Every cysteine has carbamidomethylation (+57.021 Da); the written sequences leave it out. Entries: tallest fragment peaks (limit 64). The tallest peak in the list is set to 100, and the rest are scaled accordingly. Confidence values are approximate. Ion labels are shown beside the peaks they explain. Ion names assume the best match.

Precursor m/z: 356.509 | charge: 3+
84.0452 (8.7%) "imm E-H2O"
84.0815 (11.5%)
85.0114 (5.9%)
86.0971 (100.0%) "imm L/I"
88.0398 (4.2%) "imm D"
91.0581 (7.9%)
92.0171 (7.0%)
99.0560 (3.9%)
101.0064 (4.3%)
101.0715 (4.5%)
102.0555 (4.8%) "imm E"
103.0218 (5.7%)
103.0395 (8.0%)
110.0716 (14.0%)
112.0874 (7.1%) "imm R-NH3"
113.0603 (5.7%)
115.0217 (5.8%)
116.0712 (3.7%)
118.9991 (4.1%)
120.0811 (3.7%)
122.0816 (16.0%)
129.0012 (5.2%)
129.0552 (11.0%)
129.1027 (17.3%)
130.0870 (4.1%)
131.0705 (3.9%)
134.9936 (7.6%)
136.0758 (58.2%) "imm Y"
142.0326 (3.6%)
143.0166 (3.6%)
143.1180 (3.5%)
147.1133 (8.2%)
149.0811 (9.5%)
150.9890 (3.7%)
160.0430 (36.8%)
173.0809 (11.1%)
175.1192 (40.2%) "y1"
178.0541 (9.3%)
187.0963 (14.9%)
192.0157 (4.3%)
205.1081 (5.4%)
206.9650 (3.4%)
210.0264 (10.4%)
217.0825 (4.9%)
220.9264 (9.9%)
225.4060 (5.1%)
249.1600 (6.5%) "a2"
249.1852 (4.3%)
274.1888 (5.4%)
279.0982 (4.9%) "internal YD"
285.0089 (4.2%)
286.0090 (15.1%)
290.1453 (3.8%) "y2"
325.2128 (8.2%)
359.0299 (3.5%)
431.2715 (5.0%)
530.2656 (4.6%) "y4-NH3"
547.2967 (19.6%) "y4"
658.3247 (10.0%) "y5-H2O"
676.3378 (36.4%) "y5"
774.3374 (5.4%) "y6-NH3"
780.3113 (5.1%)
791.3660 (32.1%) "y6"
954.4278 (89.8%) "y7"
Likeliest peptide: IYDETRDR, probability 99%
Formula: C44H70N14O17 | Backbone bonds with an ion: 6 of 7 | From protein: Isoleucine--tRNA ligase, cytoplasmic (ILS1, P09436) | Taxon: Saccharomyces cerevisiae | Order not shown by the fragments: T5-R6

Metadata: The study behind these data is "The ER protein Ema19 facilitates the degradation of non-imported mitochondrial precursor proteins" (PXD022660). Species in the dataset: Chlamydomonas reinhardtii and Saccharomyces cerevisiae. Conditions of this sample: material: cell lysate; medium: full medium with 2% glucose; extract: GFP-Trap co-immunoprecipitation, on-bead tryptic digest. The sample was digested using trypsin. Source instrument: Q Exactive HF. Processing: isotope clusters collapsed and converted to charge 1; other peaks left as measured.